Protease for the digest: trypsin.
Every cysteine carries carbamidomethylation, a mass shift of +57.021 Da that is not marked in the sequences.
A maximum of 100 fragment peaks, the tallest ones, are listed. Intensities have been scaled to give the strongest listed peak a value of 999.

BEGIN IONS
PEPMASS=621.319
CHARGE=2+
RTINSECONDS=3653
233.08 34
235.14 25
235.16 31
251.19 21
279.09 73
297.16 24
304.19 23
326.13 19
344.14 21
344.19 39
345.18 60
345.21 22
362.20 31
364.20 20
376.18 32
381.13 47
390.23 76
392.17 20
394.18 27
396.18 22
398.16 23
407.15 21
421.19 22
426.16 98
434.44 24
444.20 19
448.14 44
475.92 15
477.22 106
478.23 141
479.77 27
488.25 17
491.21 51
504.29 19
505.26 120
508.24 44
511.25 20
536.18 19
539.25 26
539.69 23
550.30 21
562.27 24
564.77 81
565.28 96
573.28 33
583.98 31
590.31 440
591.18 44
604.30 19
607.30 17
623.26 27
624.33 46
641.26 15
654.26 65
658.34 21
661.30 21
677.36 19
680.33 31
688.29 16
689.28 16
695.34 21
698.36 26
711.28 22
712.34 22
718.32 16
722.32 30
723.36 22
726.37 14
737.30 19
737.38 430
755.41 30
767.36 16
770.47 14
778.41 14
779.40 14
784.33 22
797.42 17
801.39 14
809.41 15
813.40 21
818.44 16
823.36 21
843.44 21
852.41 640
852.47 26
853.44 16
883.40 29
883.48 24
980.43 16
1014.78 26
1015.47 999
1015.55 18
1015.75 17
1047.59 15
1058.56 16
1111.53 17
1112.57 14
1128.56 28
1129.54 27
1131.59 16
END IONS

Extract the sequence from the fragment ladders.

For precursor m/z 621.319 and charge 2+: neutral mass 1240.623 Da.

The y-ion series, read from the C-terminus, with a start of 19.018 (water plus a proton):
y? 362.20: +343.18 = a gap, left open
y? 477.22: +115.02 = D
y? 590.31: +113.09 = L/I
y? 737.38: +147.07 = F
y? 852.41: +115.03 = D
y? 1015.47: +163.06 = Y
y? 1128.56: +113.09 = L/I
The whole peptide (MH+) lies 113.07 above the last y ion, matching L/I

We read the b series from the N-terminus, starting from a proton (1.007):
b? 390.23: +389.22 = a gap, left open
b? 505.26: +115.03 = D

Combined: LLYDFLD{343.18}. These steps give only the mass of each gap. L stands for leucine or isoleucine, which have the same mass.

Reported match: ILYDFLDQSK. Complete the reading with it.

Gap 343.18 -> QSK (343.186)
The peptide's calculated mass is 1240.634 Da.

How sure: 99%
Marked peaks: 1015.47 = y8, 852.41 = y7, 590.31 = y5, 737.38 = y6, 505.26 = b4, 477.22 = y4, 426.16 = int(YDF), 565.28 = y9^2 M+1, 564.77 = y9^2, 390.23 = b3, 345.18 = y3-NH3, 491.21 = int(DFLD), 508.24 = y8^2, 344.19 = y3-H2O, 573.28 = y5-NH3, 376.18 = int(DFL), 362.20 = y3, 1128.56 = y9, 444.20 = int(LDQS), 1111.53 = y9-NH3